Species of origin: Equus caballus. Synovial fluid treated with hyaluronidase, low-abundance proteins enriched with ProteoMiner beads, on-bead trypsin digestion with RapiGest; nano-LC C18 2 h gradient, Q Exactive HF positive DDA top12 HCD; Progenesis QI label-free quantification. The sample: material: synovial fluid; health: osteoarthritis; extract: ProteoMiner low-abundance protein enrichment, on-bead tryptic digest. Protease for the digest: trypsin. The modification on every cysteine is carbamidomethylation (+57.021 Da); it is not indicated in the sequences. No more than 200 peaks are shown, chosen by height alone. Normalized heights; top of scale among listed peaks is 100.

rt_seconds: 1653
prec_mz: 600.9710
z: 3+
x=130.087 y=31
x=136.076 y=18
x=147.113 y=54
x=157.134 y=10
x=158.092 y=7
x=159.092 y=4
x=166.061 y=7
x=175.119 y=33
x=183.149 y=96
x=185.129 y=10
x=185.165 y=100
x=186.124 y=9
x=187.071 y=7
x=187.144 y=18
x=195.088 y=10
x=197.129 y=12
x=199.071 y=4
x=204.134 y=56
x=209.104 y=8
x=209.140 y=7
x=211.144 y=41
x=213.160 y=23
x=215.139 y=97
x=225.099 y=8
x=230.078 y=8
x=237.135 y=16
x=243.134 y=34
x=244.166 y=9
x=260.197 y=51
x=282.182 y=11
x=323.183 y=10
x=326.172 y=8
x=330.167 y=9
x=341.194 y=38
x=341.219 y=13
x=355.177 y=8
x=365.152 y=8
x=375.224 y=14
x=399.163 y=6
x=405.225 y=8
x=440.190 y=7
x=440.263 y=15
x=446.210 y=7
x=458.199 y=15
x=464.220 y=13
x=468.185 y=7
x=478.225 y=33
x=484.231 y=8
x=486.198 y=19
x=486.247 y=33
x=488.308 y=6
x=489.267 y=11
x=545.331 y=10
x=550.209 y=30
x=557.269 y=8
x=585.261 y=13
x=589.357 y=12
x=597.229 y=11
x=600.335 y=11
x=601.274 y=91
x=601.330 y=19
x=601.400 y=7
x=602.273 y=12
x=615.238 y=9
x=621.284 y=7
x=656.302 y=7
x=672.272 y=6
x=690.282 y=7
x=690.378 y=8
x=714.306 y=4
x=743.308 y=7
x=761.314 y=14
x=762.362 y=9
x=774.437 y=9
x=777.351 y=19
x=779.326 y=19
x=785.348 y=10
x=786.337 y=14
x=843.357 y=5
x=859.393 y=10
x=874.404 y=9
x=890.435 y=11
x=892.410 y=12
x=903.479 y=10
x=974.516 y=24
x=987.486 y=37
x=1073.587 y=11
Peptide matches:
  IESSSSHVAEGQTLDLK | 0.99
Theoretical neutral mass: 1799.8901 Da
Error: +0.6 ppm
Matched intensity: 23%
Cleavages seen: 11 of 16
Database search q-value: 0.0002
From protein: Basement membrane-specific heparan sulfate proteoglycan core protein (HSPG2, F7DMY7)
Residues: 2184-2200
Neutral mass: 1799.891 Da
Residues the ladder does not order: I1-E2, S4-H7, G11-Q12
Ion assignments: y1-NH3 (130.087); y1 (147.113); a2 (215.139); b2 (243.134); y2 (260.197); b3 (330.167); y3 (375.224); internal SSSH (399.163); y4 (488.308); y5 (589.357); y7 (774.437); y8 (903.479); y9 (974.516); y10 (1073.587)